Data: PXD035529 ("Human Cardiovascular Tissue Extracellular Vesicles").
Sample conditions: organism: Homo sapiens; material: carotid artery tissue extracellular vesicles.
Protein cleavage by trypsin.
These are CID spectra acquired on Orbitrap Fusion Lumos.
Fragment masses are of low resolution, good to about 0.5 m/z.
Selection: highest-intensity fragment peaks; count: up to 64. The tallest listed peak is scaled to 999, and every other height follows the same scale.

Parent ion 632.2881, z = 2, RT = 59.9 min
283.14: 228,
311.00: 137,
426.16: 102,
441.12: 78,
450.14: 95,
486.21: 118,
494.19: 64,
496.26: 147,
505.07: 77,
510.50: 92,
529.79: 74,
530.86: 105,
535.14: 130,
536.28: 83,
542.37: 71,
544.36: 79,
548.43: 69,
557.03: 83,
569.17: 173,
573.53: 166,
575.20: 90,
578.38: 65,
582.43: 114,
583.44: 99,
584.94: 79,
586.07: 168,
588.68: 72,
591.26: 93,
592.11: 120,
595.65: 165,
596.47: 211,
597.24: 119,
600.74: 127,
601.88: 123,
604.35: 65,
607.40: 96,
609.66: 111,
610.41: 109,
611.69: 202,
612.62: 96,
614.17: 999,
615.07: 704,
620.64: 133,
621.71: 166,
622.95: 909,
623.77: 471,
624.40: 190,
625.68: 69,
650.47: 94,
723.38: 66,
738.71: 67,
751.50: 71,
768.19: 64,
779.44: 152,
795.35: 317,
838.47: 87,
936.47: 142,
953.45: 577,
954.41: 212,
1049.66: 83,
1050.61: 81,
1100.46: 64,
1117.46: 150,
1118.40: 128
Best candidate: YFDDQVFW[+15.9949]K (confidence 75%)
Peaks accounted for:
622.95: parent-H2O^2
953.45: y7
283.14: a2
954.41: y7 13C
1117.46: b8
496.26: y3
311.00: b2
1118.40: b8 13C
426.16: b3
838.47: y6
723.38: y5
578.38: y4-NH3
768.19: b6